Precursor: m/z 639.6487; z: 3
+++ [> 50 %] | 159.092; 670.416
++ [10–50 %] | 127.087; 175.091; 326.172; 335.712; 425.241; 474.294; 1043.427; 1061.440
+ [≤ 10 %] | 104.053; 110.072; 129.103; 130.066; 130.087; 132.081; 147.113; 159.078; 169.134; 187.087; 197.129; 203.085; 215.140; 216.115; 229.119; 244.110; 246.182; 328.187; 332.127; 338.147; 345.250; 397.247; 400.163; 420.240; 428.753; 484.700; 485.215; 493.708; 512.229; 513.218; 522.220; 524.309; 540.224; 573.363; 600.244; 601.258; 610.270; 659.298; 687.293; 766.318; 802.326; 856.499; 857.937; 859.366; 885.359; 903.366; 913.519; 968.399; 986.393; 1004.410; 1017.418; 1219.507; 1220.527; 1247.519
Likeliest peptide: AMEAHFDTTGWPVEVVK - 0.99
Molecular formula: C87H129N21O26S | Theoretical neutral mass: 1915.9138 Da | Intensity explained: 88% | Cleavages seen: 14 of 16 | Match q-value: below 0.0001 | Protein: Rubredoxin-oxygen oxidoreductase (roO, Q726B7) | Residues: 109-125 | Neutral mass: 1915.924 Da | Order not shown by the fragments: A1-M2, A4-H5
Peak annotations:
104.053  imm(M)
110.072  imm(H)
129.103  y(1)-H2O
130.087  y(1)-NH3
147.113  y(1)
159.078  int. TG
159.092  imm(W)
169.134  int. PV-CO
175.091  a(2)
197.129  int. PV
203.085  b(2)
216.115  int. GW-CO
229.119  int. VE
244.110  int. GW
246.182  y(2)
326.172  int. PVE
328.187  int. VEV
332.127  b(3)
335.712  y(6)^2
338.147  int. EAH
345.250  y(3)
400.163  int. HFD
420.240  y(7)-NH3^2
425.241  int. PVEV
428.753  y(7)^2
474.294  y(4)
485.215  int. EAHF
493.708  b(9)-H2O^2
512.229  a(5)
522.220  b(5)-H2O
524.309  int. PVEVV
540.224  b(5)
573.363  y(5)
659.298  a(6)
670.416  y(6)
687.293  b(6)
802.326  b(7)
856.499  y(7)
857.937  y(15)^2
885.359  b(8)-H2O
903.366  b(8)
913.519  y(8)
986.393  b(9)-H2O
1004.410  b(9)
1043.427  b(10)-H2O
1061.440  b(10)
1247.519  b(11)

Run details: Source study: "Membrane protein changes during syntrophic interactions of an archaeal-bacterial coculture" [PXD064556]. Organisms in this study: Nitratidesulfovibrio vulgaris str. Hildenborough and Methanococcus maripaludis S2. Sample conditions: material: whole cells; medium: CCMA medium, anaerobic, 37 °C; time: stationary phase. Proteins were cut into peptides with trypsin. Instrument used: Orbitrap Exploris 480. Fragmentation used: HCD.